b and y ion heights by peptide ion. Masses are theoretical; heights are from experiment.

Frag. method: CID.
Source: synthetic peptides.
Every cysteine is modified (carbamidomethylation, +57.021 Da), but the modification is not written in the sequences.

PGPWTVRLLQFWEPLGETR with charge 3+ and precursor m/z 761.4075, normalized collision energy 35
  252.134, 4 <b(3)>
  276.167, 73 <y(2)>
  288.161, 9 <y(5)²⁺>
  336.687, 84 <y(6)²⁺>
  397.719, 28 <b(7)²⁺>
  401.209, 9 <y(7)²⁺>
  405.209, 13 <y(3)>
  438.214, 30 <b(4)>
  454.261, 22 <b(8)²⁺>
  462.231, 95 <y(4)>
  494.248, 13 <y(8)²⁺>
  510.803, 78 <b(9)²⁺>
  539.261, 23 <b(5)>
  567.783, 31 <y(9)²⁺>
  574.832, 160 <b(10)²⁺>
  575.315, 151 <y(5)>
  631.812, 30 <y(10)²⁺>
  638.330, 29 <b(6)>
  648.367, 291 <b(11)²⁺>
  672.367, 999 <y(6)>
  688.354, 29 <y(11)²⁺>
  741.406, 220 <b(12)²⁺>
  744.896, 20 <y(12)²⁺>
  794.431, 40 <b(7)>
  801.410, 359 <y(7)>
  805.928, 680 <b(13)²⁺>
  822.946, 72 <y(13)²⁺>
  854.454, 41 <b(14)²⁺>
  872.481, 127 <y(14)²⁺>
  907.515, 58 <b(8)>
  910.996, 25 <b(15)²⁺>
  923.005, 237 <y(15)²⁺>
  987.489, 249 <y(8)>
  1004.028, 59 <b(17)²⁺>
  1016.044, 50 <y(16)²⁺>
  1020.599, 113 <b(9)>
  1054.552, 16 <b(18)²⁺>
  1134.558, 142 <y(9)>
  1148.657, 96 <b(10)>
  1262.616, 61 <y(10)>
  1295.726, 54 <b(11)>
  1375.700, 10 <y(11)>
  1481.805, 26 <b(12)>
  1610.848, 41 <b(13)>

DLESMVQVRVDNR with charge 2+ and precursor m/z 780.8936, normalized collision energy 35
  229.118, 6 <b(2)>
  289.162, 439 <y(2)>
  358.161, 14 <b(3)>
  379.717, 2 <y(6)²⁺>
  404.189, 17 <y(3)>
  443.746, 11 <y(7)²⁺>
  445.193, 12 <b(4)>
  493.281, 8 <y(8)²⁺>
  503.257, 27 <y(4)>
  576.233, 10 <b(5)>
  579.303, 4 <b(10)²⁺>
  602.317, 140 <y(10)²⁺>
  659.358, 18 <y(5)>
  666.838, 22 <y(11)²⁺>
  675.302, 22 <b(6)>
  693.838, 3 <b(12)²⁺>
  723.380, 737 <y(12)²⁺>
  758.427, 36 <y(6)>
  803.360, 12 <b(7)>
  886.485, 11 <y(7)>
  902.429, 13 <b(8)>
  985.554, 5 <y(8)>
  1058.530, 36 <b(9)>
  1116.594, 10 <y(9)>
  1157.598, 141 <b(10)>
  1203.626, 5 <y(10)>
  1272.625, 999 <b(11)>
  1332.669, 1 <y(11)>
  1386.668, 37 <b(12)>
  1445.753, 1 <y(12)>

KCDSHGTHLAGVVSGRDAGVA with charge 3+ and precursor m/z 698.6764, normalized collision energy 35
  246.100, 23 <b(4)²⁺>
  246.145, 23 <y(3)>
  289.133, 13 <b(2)>
  314.629, 23 <b(5)²⁺>
  317.182, 18 <y(4)>
  323.169, 29 <y(7)²⁺>
  343.140, 26 <b(6)²⁺>
  404.160, 61 <b(3)>
  416.220, 27 <y(9)²⁺>
  432.209, 10 <y(5)>
  462.193, 150 <b(8)²⁺>
  491.192, 28 <b(4)>
  494.265, 37 <y(11)²⁺>
  518.735, 420 <b(9)²⁺>
  554.254, 421 <b(10)²⁺>
  582.764, 199 <b(11)²⁺>
  586.325, 53 <y(13)²⁺>
  588.310, 76 <y(6)>
  628.251, 215 <b(5)>
  632.299, 999 <b(12)²⁺>
  645.331, 579 <y(7)>
  654.855, 320 <y(14)²⁺>
  685.272, 77 <b(6)>
  705.378, 5 <y(15)²⁺>
  725.349, 409 <b(14)²⁺>
  732.363, 495 <y(8)>
  753.860, 37 <b(15)²⁺>
  786.320, 58 <b(7)>
  802.419, 66 <y(17)²⁺>
  831.432, 627 <y(9)>
  845.935, 98 <y(18)²⁺>
  889.424, 118 <b(17)²⁺>
  903.448, 99 <y(19)²⁺>
  923.379, 49 <b(8)>
  924.942, 207 <b(18)²⁺>
  930.500, 123 <y(10)>
  953.453, 899 <b(19)²⁺>
  983.463, 491 <y(20)²⁺>
  987.522, 429 <y(11)>
  1002.987, 131 <b(20)²⁺>
  1036.463, 20 <b(9)>
  1058.559, 268 <y(12)>
  1107.500, 20 <b(10)>
  1164.521, 9 <b(11)>
  1171.643, 63 <y(13)>
  1263.590, 1 <b(12)>
  1449.690, 3 <b(14)>